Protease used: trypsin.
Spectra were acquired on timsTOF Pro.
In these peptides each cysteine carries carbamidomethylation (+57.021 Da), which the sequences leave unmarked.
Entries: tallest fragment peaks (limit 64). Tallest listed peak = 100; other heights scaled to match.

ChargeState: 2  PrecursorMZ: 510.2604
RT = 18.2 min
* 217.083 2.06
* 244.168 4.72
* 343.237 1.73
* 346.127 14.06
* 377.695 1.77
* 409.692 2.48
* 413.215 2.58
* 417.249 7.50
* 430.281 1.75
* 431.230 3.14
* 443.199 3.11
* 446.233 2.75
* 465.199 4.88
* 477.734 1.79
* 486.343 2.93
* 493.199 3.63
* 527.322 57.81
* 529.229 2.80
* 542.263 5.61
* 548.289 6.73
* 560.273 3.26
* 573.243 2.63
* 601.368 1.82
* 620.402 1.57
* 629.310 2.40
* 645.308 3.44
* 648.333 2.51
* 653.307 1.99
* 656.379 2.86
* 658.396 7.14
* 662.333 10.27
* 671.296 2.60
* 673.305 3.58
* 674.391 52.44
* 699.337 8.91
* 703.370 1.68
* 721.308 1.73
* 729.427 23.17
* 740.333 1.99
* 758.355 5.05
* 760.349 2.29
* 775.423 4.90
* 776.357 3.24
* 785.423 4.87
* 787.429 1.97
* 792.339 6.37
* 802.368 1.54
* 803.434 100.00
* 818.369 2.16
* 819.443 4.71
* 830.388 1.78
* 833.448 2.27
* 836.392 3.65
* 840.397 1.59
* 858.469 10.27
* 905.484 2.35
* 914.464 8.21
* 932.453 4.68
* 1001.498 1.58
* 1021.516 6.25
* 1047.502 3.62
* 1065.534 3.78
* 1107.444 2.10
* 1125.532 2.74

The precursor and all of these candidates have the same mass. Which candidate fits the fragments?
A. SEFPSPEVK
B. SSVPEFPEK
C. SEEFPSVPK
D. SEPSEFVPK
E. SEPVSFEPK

C
The b and y ions that match come to 2 for A, 0 for B, 9 for C, 5 for D and 4 for E.

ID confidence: 0.98
Identified fragments:
  244.168 y2
  343.237 y3
  527.322 y5
  674.391 y6
  803.434 y7
  217.083 b2
  346.127 b3
  493.199 b4
  776.357 b7
  656.379 y6-H2O
  785.423 y7-H2O
  914.464 y8-H2O
  465.199 a4
  431.230 FPSV internal